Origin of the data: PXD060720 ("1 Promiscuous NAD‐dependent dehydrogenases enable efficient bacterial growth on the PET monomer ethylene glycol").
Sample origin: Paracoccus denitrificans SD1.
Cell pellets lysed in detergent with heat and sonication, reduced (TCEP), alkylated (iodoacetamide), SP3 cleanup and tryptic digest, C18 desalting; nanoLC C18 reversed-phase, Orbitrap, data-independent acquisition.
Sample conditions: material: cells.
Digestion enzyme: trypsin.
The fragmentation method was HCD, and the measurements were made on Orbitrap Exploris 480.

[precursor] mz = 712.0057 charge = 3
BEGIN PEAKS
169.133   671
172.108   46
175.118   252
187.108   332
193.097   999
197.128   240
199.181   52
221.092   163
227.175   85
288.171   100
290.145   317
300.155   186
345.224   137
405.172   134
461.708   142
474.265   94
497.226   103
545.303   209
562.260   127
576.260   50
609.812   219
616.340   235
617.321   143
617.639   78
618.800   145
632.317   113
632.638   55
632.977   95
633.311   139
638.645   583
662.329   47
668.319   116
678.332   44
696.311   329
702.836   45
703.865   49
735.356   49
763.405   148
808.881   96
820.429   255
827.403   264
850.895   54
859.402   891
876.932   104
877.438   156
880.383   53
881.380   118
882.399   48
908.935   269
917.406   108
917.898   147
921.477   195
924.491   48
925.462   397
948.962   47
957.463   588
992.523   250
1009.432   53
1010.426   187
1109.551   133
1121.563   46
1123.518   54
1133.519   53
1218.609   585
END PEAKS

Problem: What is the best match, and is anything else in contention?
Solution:
- GYPVTM(ox)NHPEATGFAAEVAR (confidence 0.99)

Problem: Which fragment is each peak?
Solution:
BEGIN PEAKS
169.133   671 [int. PV-28]
172.108   46 [unassigned]
175.118   252 [y1]
187.108   332 [unassigned]
193.097   999 [a2]
197.128   240 [int. PV]
199.181   52 [unassigned]
221.092   163 [b2]
227.175   85 [unassigned]
288.171   100 [unassigned]
290.145   317 [a3]
300.155   186 [int. AEV]
345.224   137 [y3]
405.172   134 [unassigned]
461.708   142 [unassigned]
474.265   94 [y4]
497.226   103 [unassigned]
545.303   209 [y5]
562.260   127 [unassigned]
576.260   50 [unassigned]
609.812   219 [y12^2+]
616.340   235 [y6]
617.321   143 [unassigned]
617.639   78 [unassigned]
618.800   145 [unassigned]
632.317   113 [unassigned]
632.638   55 [unassigned]
632.977   95 [unassigned]
633.311   139 [unassigned]
638.645   583 [y18^3+]
662.329   47 [unassigned]
668.319   116 [unassigned]
678.332   44 [y13^2+]
696.311   329 [int. PVTM(ox)NH]
702.836   45 [unassigned]
703.865   49 [unassigned]
735.356   49 [y14^2+]
763.405   148 [y7]
808.881   96 [y15^2+]
820.429   255 [y8]
827.403   264 [y16-64^2+]
850.895   54 [y16-17^2+]
859.402   891 [y16^2+]
876.932   104 [y17-64^2+]
877.438   156 [y17-64^2+ isotope]
880.383   53 [unassigned]
881.380   118 [unassigned]
882.399   48 [unassigned]
908.935   269 [y17^2+]
917.406   108 [unassigned]
917.898   147 [unassigned]
921.477   195 [y9]
924.491   48 [unassigned]
925.462   397 [y18-64^2+]
948.962   47 [unassigned]
957.463   588 [y18^2+]
992.523   250 [y10]
1009.432   53 [unassigned]
1010.426   187 [unassigned]
1109.551   133 [unassigned]
1121.563   46 [y11]
1123.518   54 [unassigned]
1133.519   53 [unassigned]
1218.609   585 [y12]
END PEAKS